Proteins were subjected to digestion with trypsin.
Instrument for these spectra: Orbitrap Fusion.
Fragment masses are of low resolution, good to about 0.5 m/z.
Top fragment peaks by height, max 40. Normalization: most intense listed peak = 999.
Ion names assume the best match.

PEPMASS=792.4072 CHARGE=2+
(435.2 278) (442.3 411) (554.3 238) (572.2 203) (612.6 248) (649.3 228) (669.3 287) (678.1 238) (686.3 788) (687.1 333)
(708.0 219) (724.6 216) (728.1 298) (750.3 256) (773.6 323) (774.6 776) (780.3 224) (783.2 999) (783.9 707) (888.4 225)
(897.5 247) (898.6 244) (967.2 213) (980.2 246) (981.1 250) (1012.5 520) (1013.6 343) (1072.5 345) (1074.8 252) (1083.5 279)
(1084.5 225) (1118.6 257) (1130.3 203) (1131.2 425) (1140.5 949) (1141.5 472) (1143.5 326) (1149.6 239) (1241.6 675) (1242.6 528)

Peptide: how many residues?
It contains 15 residues.

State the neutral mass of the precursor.
First m/z − 1.00728, then × 2: 1582.800 Da.

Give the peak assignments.
y3 +LFR: 435.2
y5 +DV: 649.3
y6 +T: 750.3
y7 +F: 897.5
y8 +D: 1012.5
y9 +A: 1083.5
y10 +G: 1140.5
y11 +T: 1241.6
y12²⁺ +I: 678.1
b7: 572.2
b12: 1149.6
b7-H2O: 554.3
prec-H2O²⁺: 783.2
y8 isotope: 1013.6
y9 isotope: 1084.5
y10 isotope: 1141.5
y11 isotope: 1242.6

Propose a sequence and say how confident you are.
GATITGADFTDVLFR
Certainty: 0.99
Not ruled out: none